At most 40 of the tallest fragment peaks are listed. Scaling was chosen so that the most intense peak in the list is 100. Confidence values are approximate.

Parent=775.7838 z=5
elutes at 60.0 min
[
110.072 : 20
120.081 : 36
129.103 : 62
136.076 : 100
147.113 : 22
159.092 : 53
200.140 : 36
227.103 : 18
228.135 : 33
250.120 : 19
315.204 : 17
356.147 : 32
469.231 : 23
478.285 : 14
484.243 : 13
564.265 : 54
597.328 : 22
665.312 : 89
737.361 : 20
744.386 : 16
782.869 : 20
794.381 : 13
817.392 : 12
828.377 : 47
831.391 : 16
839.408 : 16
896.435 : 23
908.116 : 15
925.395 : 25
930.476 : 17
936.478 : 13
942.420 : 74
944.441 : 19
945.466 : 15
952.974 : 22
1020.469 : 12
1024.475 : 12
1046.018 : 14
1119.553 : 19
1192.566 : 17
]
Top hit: NIIHGSDGPETAKDEINLWFKPEELVNYTSNSEK, probability 0.99
Modifications: none
Chemical formula: C171H260N44O59
Precursor error: +3.3 ppm
Matched intensity: 82%
Cleavages seen: 16 of 33
Neutral mass: 3873.883 Da
Ion assignments: 110.072 -> imm. H; 120.081 -> imm. F; 129.103 -> y1-H2O; 136.076 -> imm. Y; 147.113 -> y1; 159.092 -> imm. W; 200.140 -> a2; 227.103 -> int(PE); 228.135 -> b2; 356.147 -> int(PEE); 469.231 -> int(PEEL); 484.243 -> int(KPEE); 564.265 -> y5; 665.312 -> y6; 737.361 -> b7; 782.869 -> b15++; 794.381 -> b8; 828.377 -> y7; 839.408 -> b16++; 896.435 -> b17++; 925.395 -> y8-NH3; 942.420 -> y8; 952.974 -> b18++; 1020.469 -> b10; 1046.018 -> b19++; 1119.553 -> b20++; 1192.566 -> b12

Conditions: The peptides come from proteins digested with trypsin. Peptide fragmentation: HCD.